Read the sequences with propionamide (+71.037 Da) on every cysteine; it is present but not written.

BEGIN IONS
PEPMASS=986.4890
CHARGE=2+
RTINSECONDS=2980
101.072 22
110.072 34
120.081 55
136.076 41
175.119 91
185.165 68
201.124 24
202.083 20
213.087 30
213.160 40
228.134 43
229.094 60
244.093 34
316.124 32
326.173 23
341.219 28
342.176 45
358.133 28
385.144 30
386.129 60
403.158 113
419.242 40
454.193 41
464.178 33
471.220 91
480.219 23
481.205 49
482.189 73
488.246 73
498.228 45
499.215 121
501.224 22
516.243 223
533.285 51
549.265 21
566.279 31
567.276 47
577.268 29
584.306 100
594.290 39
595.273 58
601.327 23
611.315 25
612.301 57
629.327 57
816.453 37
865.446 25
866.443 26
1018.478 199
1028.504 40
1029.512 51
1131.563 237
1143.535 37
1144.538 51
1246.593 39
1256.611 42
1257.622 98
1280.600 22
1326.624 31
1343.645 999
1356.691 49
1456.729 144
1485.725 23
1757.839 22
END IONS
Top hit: SSNNLLPDLPMQENPFR (0.99)
Chemical formula: C85H134N24O28S | Monoisotopic mass: 1970.9520 Da | Precursor mass error: +5.8 ppm | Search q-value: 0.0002 | Precursor neutral mass: 1970.963 Da | Residues the ladder does not order: S1-N4, P10-E13, P15-F16
Interpreted peaks:
- 101.072: imm. Q
- 120.081: imm. F
- 175.119: y1
- 202.083: internal-SN
- 213.087: internal-PD
- 228.134: internal-NL
- 229.094: internal-NN
- 244.093: internal-EN
- 316.124: internal-SNN
- 326.173: internal-LPD
- 341.219: internal-NLL
- 342.176: internal-NNL
- 385.144: b4-H2O
- 386.129: b4-NH3
- 403.158: b4
- 419.242: y3
- 488.246: a5
- 498.228: b5-H2O
- 499.215: b5-NH3
- 516.243: b5
- 533.285: y4
- 611.315: b6-H2O
- 612.301: b6-NH3
- 629.327: b6
- 1018.478: y8
- 1131.563: y9
- 1246.593: y10
- 1326.624: y11-NH3
- 1343.645: y11
- 1456.729: y12

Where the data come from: The digestion used trypsin. Spectra from Q Exactive.